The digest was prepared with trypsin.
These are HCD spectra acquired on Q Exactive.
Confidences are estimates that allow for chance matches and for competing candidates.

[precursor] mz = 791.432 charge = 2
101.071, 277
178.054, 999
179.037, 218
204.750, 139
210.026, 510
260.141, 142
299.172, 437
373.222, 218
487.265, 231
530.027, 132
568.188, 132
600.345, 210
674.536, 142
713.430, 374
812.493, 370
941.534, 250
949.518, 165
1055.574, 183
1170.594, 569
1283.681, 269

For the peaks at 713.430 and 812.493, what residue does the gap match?
A gap of 99.063 fits valine (V), residue mass 99.068.

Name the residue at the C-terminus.
It is arginine (R).

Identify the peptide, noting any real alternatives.
- IGQIDNEVIINPTR (confidence 0.99)

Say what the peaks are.
immonium Q = 101.071 | b3 = 299.172 | y3 = 373.222 | y4 = 487.265 | y5 = 600.345 | y6 = 713.430 | y7 = 812.493 | y8 = 941.534 | y9 = 1055.574 | y10 = 1170.594 | y11 = 1283.681

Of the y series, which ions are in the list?
y3, y4, y5, y6, y7, y8, y9, y10 and y11.